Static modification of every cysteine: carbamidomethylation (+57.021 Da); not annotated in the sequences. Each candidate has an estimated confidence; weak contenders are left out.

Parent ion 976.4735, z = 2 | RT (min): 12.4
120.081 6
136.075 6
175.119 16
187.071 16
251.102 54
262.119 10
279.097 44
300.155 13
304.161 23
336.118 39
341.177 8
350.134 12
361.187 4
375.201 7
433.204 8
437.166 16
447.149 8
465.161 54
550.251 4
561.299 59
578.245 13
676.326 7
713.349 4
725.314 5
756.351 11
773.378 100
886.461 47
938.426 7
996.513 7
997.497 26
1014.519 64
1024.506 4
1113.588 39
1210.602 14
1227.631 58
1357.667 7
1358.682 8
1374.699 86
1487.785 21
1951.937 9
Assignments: 773.378 [y6], 1374.699 [y11], 1014.519 [y8], 561.299 [y4], 1227.631 [y10], 465.161 [b4], 251.102 [a2], 886.461 [y7], 279.097 [b2], 1113.588 [y9], 336.118 [b3], 997.497 [y8-NH3], 304.161 [y2], 1487.785 [y12], 175.119 [y1], 437.166 [a4], 187.071 [GE internal], 1210.602 [y10-NH3], 300.155 [GEI internal], 578.245 [b5], 350.134 [YGE internal], 756.351 [y6-NH3], 262.119 [FN internal], 1951.937 [precursor], 1358.682 [y11-NH3 isotope], 433.204 [y3], 447.149 [b4-H2O], 938.426 [b8], 375.201 [IFN internal], 1357.667 [y11-NH3], 676.326 [y5], 996.513 [y8-H2O], 120.081 [immonium F], 136.075 [immonium Y], 725.314 [b6], 550.251 [a5], 361.187 [FNV internal]
Rank 1: DYGEIFNVQLPDKEER (prob. 99%)
Mods: none
Calculated mass: 1950.9323 Da
Bond coverage: 14 of 15
Stretches of unproven order: D1-Y2

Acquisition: Digestion protease: trypsin. Instrument: Orbitrap Fusion Lumos.